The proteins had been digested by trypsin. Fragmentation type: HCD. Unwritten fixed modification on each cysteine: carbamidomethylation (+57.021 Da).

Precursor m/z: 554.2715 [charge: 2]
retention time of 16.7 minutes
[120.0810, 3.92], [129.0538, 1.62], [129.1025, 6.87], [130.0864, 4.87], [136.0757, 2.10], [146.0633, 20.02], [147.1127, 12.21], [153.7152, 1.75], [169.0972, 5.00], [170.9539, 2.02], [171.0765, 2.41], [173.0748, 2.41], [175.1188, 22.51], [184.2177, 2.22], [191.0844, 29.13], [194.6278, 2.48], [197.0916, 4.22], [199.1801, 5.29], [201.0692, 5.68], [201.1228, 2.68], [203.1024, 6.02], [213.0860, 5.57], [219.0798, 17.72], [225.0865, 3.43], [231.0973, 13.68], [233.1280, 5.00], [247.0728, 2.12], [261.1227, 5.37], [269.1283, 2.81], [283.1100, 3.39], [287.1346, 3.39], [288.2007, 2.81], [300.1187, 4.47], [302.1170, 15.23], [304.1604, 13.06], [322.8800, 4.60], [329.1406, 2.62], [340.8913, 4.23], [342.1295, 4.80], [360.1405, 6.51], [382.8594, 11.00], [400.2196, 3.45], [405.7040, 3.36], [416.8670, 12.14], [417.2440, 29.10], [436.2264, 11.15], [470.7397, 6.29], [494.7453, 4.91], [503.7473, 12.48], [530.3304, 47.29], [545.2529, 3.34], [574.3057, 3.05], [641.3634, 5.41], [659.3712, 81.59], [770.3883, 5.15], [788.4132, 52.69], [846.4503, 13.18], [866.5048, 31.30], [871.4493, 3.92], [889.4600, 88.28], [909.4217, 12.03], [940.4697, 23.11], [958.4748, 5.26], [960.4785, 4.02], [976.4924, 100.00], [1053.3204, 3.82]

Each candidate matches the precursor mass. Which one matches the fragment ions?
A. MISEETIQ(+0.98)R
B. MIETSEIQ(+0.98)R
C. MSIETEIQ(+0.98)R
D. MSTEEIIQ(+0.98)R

D: MSTEEIIQ(+0.98)R. b and y ions matched in the spectrum: 4 for A, 4 for B, 6 for C and 9 for D.

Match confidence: 99%
Peak identities: 175.1188 [y1]; 304.1604 [y2]; 417.2440 [y3]; 530.3304 [y4]; 659.3712 [y5]; 788.4132 [y6]; 889.4600 [y7]; 976.4924 [y8]; 219.0798 [b2]; 287.1346 [y2-NH3]; 400.2196 [y3-NH3]; 641.3634 [y5-H2O]; 871.4493 [y7-H2O]; 436.2264 [y7-H2O^2+]; 958.4748 [y8-H2O]; 201.0692 [b2-H2O]; 302.1170 [b3-H2O]; 191.0844 [a2]; 203.1024 [internal TE-CO]; 213.0860 [internal TE-H2O]; 231.0973 [internal TE]; 342.1295 [internal TEE-H2O]; 360.1405 [internal TEE]